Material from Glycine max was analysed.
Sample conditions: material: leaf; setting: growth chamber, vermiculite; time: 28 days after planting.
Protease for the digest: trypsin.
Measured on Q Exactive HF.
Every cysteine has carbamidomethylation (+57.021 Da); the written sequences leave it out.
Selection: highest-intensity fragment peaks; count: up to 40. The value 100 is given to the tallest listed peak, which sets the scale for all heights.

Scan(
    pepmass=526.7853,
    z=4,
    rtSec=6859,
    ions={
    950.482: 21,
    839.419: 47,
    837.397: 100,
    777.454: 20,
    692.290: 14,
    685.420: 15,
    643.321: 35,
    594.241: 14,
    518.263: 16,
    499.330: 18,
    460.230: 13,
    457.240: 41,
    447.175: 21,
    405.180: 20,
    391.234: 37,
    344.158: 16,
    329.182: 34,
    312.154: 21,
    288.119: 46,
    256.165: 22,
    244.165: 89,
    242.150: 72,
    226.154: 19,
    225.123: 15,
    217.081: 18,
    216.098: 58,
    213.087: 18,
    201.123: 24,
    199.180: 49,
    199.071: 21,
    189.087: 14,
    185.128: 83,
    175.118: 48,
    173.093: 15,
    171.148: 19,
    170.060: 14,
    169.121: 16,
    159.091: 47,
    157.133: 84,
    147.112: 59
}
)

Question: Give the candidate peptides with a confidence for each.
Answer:
1. IQSQLSEALALIGHHDFPK (prob. 99%)

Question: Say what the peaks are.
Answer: y1 = 147.11 | y2 = 244.17 | y3 = 391.23 | y5 = 643.32 | y7 = 837.40 | y8 = 950.48 | b2 = 242.15 | b3 = 329.18 | b4 = 457.24 | y2-H2O = 226.15 | b2-NH3 = 225.12 | b3-NH3 = 312.15 | b8-H2O = 839.42 | internal AL-CO = 157.13 | internal AL = 185.13 | internal SE-CO = 189.09 | internal SE-H2O = 199.07 | internal LS = 201.12 | internal QS = 216.10 | internal SE = 217.08 | internal ALA = 256.17 | internal SEA = 288.12 | internal QSQ = 344.16 | internal GHHD = 447.18

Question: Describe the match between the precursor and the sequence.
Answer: Error +0.4 ppm vs. calculated m/z 526.7851.

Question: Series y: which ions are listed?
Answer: y1, y2, y3, y5, y7 and y8.

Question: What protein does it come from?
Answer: Importin N-terminal domain-containing protein (GLYMA_16G023700, K7MET7), residues 105 to 123; the same sequence is also encoded elsewhere (other genes: 1).

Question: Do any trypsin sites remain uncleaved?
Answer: Zero missed sites.